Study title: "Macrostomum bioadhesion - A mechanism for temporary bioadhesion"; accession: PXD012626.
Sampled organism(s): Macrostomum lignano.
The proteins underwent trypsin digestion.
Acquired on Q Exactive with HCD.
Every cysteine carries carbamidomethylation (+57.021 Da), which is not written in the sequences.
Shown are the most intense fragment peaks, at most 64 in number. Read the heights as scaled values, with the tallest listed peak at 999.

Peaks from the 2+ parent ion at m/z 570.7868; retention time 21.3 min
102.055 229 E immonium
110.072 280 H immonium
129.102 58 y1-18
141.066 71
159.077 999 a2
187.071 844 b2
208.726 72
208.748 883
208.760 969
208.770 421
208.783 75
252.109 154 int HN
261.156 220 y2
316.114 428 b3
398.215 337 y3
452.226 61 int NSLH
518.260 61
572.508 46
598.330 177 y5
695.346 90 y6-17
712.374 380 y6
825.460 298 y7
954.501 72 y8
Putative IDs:
  DAELNSLHNK (0.99)
Elemental formula: C47H77N15O18; Monoisotopic mass: 1139.5571 Da; Mass error: +1.7 ppm; Share of listed intensity explained: 64%; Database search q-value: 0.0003; Precursor neutral mass: 1139.559 Da; Order taken from the database: D1-A2, S6-L7, N9-K10